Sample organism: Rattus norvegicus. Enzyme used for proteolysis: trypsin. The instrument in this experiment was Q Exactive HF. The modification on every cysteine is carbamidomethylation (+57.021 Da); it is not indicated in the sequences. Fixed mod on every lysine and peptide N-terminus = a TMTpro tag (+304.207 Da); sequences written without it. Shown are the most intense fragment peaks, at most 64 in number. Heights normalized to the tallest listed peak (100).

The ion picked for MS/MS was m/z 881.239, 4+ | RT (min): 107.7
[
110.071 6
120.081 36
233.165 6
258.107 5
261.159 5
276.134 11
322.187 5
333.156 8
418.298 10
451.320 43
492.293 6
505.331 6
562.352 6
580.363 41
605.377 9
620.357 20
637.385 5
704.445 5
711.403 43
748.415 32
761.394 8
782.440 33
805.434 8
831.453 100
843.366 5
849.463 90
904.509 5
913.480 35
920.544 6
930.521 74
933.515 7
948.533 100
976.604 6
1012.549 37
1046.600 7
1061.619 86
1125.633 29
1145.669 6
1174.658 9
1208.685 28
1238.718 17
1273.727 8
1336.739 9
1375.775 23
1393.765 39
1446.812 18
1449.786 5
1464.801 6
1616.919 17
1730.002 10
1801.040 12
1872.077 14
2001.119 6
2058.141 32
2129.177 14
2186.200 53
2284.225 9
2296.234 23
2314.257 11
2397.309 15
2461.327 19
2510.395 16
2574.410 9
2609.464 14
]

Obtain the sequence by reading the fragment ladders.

Converting the precursor at m/z 881.239 (4+) to neutral mass gives 3520.927 Da.

y series, read from the C-terminus, beginning at water plus a proton (19.018):
y1 451.320: +432.302 = K(+304.21)
y2 580.363: +129.043 = E
y3 711.403: +131.040 = M
y4 782.440: +71.037 = A
y5 913.480: +131.040 = M
y6 1012.549: +99.069 = V
y7 1125.633: +113.084 = L/I
y8 1238.718: +113.085 = L/I
y9 1375.775: +137.057 = H
y10 1446.812: +71.037 = A
y12 1616.919: +170.107 = a mass that would fit A + V, or G + L/I
y13 1730.002: +113.083 = L/I
y14 1801.040: +71.038 = A
y15 1872.077: +71.037 = A
y16 2001.119: +129.042 = E
y17 2058.141: +57.022 = G
y18 2129.177: +71.036 = A
y19 2186.200: +57.023 = G
y20 2314.257: +128.057 = Q
y21 2461.327: +147.070 = F
y22 2574.410: +113.083 = L/I
Remainder from the last y ion to MH+: 947.52 = residues not identified by this step

With a proton (1.007) as the starting point, the b ladder from the N-terminus reads:
b1 418.298: +417.291 = L/I with the terminal +304.21
b2 505.331: +87.033 = S
b3 620.357: +115.026 = D
b4 748.415: +128.058 = Q
b5 849.463: +101.048 = T
b6 948.533: +99.070 = V
b7 1061.619: +113.086 = L/I
b8 1208.685: +147.066 = F
b9 1336.739: +128.054 = Q
b10 1393.765: +57.026 = G
b11 1464.801: +71.036 = A
b 2284.225: +819.424 = residues not identified by this step
b 2397.309: +113.084 = L/I
b 2510.395: +113.086 = L/I
b 2609.464: +99.069 = V

Combined: LSDQTVLFQGAGEAAL<170.107>AHLLVMAMEK. These steps give only the mass of each gap. Any L could be I.

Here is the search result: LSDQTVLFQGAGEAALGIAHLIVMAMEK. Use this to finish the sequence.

170.107: GI, 170.106 by calculation
Calculated mass 3520.928 Da; observed 3520.927 Da.

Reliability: confident, 99%
Peaks accounted for: imm(H) = 110.071, imm(F) = 120.081, LF-CO internal = 233.165, AGE internal = 258.107, LF internal = 261.159, FQ internal = 276.134, IAH internal = 322.187, FQG internal = 333.156, b1 = 418.298, y1 = 451.320, b2 = 505.331, y2-H2O = 562.352, y2 = 580.363, b3 = 620.357, y3 = 711.403, b4 = 748.415, y4 = 782.440, b5-H2O = 831.453, b5 = 849.463, y5 = 913.480, b6-H2O = 930.521, b6 = 948.533, y6 = 1012.549, b7 = 1061.619, y7 = 1125.633, prec 3+ = 1174.658, b8 = 1208.685, y8 = 1238.718, b9 = 1336.739, y9 = 1375.775, b10 = 1393.765, y10 = 1446.812, b11 = 1464.801, y12 = 1616.919, y13 = 1730.002, y14 = 1801.040, y15 = 1872.077, y16 = 2001.119, y17 = 2058.141, y18 = 2129.177, y19 = 2186.200, b20 = 2284.225, y20-H2O = 2296.234, y20 = 2314.257, b21 = 2397.309, y21 = 2461.327, b22 = 2510.395, y22 = 2574.410, b23 = 2609.464